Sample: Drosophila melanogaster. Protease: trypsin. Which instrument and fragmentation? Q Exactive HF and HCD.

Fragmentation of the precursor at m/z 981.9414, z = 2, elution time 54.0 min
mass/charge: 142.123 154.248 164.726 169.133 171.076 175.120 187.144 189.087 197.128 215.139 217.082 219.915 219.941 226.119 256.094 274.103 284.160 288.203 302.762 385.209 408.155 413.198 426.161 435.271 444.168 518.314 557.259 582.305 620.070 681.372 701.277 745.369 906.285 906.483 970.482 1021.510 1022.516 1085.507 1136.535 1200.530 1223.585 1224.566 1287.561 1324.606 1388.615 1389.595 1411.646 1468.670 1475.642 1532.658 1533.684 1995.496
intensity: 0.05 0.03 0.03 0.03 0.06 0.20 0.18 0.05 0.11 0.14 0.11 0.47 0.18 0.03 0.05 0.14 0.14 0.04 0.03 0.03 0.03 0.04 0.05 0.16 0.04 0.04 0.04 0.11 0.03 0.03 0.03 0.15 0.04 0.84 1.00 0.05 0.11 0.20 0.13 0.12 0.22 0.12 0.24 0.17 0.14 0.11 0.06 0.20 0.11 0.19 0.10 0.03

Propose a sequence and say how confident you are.
  LTSEGSTSDDPQYM[Oxidation]FLR (high, 99%)

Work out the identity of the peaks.
171.076	int. TS-18
175.120	y1
187.144	a2
189.087	int. TS
197.128	b2-18
215.139	b2
217.082	int. SE
226.119	int. PQ
256.094	int. SEG-18
274.103	int. SEG
284.160	b3-18
288.203	y2
413.198	b4-18
435.271	y3
557.259	b6-18
582.305	y4
681.372	y5-64
745.369	y5
906.483	y7-64
970.482	y7
1021.510	y8-64
1085.507	y8
1136.535	y9-64
1200.530	y9
1287.561	y10
1388.615	y11
1411.646	y12-64
1468.670	y13-64
1475.642	y12
1532.658	y13

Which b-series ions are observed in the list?
b2.